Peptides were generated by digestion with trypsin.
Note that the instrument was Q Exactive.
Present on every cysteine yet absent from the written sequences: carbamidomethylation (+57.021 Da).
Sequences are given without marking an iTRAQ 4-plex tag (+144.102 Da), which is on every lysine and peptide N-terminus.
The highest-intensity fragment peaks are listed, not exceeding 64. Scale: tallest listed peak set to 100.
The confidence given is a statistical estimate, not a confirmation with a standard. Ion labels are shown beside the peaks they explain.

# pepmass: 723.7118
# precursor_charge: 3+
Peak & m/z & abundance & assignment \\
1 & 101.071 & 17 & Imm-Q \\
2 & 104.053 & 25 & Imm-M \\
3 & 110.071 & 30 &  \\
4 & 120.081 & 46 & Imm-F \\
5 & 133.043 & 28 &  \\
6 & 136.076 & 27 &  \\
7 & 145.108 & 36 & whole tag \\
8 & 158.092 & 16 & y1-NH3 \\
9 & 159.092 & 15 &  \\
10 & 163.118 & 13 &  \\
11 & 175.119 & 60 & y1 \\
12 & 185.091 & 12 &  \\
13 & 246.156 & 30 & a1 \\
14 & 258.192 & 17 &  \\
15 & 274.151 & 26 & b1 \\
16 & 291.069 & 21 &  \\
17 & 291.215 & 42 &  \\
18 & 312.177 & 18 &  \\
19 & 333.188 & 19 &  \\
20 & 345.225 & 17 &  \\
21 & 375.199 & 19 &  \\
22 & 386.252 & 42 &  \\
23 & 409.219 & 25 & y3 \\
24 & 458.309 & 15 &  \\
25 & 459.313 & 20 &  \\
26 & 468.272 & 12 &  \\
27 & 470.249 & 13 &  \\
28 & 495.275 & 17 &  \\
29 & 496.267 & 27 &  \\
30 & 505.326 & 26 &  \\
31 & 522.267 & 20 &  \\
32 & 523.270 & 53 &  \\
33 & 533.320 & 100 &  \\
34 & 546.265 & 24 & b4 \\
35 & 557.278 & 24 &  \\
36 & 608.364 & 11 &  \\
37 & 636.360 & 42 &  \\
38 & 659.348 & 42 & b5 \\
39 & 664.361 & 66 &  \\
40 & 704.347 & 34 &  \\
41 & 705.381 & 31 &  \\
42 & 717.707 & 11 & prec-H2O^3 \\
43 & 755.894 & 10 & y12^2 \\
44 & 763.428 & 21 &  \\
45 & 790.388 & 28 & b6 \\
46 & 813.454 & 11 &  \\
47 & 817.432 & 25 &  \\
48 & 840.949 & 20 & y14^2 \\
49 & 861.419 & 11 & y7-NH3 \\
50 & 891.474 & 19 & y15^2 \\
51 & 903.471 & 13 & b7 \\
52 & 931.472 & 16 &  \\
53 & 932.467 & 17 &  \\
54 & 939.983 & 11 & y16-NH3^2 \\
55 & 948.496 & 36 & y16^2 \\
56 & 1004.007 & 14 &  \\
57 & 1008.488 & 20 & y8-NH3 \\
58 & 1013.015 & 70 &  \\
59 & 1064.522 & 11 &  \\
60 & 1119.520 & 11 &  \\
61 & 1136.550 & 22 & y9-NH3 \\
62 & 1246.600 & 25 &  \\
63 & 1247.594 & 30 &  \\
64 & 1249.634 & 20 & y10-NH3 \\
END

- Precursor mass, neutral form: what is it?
  M = (m/z − 1.00728) × 3 = 2168.114 Da.

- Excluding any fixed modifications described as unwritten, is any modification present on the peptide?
  No, none to report.

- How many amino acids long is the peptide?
  It has 17 residues.

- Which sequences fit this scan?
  {"ENTGLMLLQFRPSEFSR": "99%"}

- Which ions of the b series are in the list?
  b1, b4, b5, b6 and b7.

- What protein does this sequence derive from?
  Cation channel sperm-associated auxiliary subunit epsilon (Catspere, P0DP43), residues 706 to 722; the same sequence is also encoded elsewhere (other genes: 1).

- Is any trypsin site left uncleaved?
  No.